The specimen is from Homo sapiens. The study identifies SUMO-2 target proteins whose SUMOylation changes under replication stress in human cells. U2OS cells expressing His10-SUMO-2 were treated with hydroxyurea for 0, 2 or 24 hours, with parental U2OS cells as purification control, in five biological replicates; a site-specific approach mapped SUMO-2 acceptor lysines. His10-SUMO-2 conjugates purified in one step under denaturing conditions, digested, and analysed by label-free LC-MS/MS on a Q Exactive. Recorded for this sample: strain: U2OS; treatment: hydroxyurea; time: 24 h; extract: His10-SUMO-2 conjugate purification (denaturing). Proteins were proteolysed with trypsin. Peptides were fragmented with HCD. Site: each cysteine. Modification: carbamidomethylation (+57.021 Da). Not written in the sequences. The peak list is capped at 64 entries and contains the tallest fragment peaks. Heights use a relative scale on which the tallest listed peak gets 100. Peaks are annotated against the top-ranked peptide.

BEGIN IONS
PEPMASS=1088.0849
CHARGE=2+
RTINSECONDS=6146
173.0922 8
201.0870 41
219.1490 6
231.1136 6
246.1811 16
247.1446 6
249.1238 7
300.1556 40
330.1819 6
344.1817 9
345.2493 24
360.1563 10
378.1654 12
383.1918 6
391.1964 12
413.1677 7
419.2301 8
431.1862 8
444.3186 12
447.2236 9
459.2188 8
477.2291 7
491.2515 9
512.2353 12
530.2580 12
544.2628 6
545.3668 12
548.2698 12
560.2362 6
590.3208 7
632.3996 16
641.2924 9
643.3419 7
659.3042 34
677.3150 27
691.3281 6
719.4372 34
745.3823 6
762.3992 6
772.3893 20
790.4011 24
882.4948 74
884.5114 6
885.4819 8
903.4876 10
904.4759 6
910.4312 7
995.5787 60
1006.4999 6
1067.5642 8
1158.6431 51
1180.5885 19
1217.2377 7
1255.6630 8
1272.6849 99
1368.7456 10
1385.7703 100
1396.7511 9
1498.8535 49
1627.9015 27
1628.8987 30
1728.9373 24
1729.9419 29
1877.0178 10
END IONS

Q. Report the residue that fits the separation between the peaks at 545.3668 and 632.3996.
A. The difference is 87.0328, which corresponds to serine (S), residue mass 87.0320.

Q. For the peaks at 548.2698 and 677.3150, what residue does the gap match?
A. Gap 129.0452: glutamate (E), residue mass 129.0426.

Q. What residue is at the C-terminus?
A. K (lysine).

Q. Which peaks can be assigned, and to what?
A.
173.0922  a2
201.0870  b2
219.1490  int. VF-28
231.1136  int. FT-18
246.1811  y2
247.1446  int. VF
249.1238  int. FT
300.1556  b3
344.1817  int. TEI
345.2493  y3
360.1563  int. FTE-18
378.1654  int. FTE
391.1964  int. LNY
419.2301  a4
444.3186  y4
447.2236  b4
491.2515  int. FTEI
530.2580  b5-18
545.3668  y5
548.2698  b5
632.3996  y6
659.3042  b6-18
677.3150  b6
719.4372  y7
762.3992  a7
772.3893  b7-18
790.4011  b7
882.4948  y8
903.4876  b8
995.5787  y9
1158.6431  y10
1180.5885  b10
1255.6630  y11-17
1272.6849  y11
1368.7456  y12-17
1385.7703  y12
1498.8535  y13
1627.9015  y14
1628.8987  y14 isotope
1728.9373  y15
1729.9419  y15 isotope

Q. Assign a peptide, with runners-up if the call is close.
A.
1. AEVFTEILNYIYSSTVVVK (confidence 0.99)

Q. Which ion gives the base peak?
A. What appears at m/z 1385.7703 is y12, namely the last 12 residues (LNYIYSSTVVVK), charge 1+.

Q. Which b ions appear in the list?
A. b2, b3, b4, b5, b6, b7, b8 and b10.

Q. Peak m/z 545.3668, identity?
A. At m/z 545.3668 the ion is y5, which denotes the last 5 residues (TVVVK), charge 1+.